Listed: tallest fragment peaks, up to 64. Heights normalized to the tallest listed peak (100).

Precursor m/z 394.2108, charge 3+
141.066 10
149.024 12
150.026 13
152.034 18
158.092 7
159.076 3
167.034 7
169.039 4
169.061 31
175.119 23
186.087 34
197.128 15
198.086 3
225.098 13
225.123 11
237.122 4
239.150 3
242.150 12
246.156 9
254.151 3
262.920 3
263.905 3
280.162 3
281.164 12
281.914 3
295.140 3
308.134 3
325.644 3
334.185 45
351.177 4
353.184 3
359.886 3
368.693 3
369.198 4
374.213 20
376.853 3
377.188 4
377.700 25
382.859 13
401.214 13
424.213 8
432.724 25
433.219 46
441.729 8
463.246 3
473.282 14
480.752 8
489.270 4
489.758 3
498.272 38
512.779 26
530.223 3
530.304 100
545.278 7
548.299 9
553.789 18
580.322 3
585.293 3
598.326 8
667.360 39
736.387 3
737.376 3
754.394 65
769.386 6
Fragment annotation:
| m/z | ion |
|---|---|
| 175.12 | y1 +R |
| 246.16 | y2 +A |
| 374.21 | y3 +Q |
| 473.28 | y4 +V |
| 530.30 | y5 +G |
| 667.36 | y6 +H |
| 334.19 | y6^2+ |
| 754.39 | y7 +S |
| 377.70 | y7^2+ |
| 441.73 | y8^2+ +Q |
| 498.27 | y9^2+ +L |
| 186.09 | b2 +GQ |
| 736.39 | y7-18 |
| 368.69 | y7-18^2+ |
| 432.72 | y8-18^2+ |
| 433.22 | y8-17^2+ |
| 489.27 | y9-18^2+ |
| 489.76 | y9-17^2+ |
| 553.79 | y10-17^2+ |
| 169.06 | b2-17 |
| 158.09 | a2 |
| 225.10 | internal SH |
| 242.15 | internal QL |
Candidate: GQLQSHGVQAR
Probability correct: 0.99
Modified residues: none; Theoretical neutral mass: 1179.6109 Da; Explained intensity: 68%; Backbone bonds with an ion: 9 of 10; Species: Rattus norvegicus
Likely also present: SAVRPSPSPER/3 at m/z 394.88, with b2 159.08, y3 401.21, y5 585.29, b6 598.33, y7 769.39

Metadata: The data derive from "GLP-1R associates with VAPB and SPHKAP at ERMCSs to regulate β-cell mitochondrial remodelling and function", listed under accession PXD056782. Taxonomy: Rattus norvegicus. Conditions of this sample: material: beta cell line (insulinoma cells); extract: anti-FLAG co-immunoprecipitate, on-bead tryptic digest. Proteins were subjected to digestion with trypsin. Which instrument and fragmentation? Q Exactive and HCD.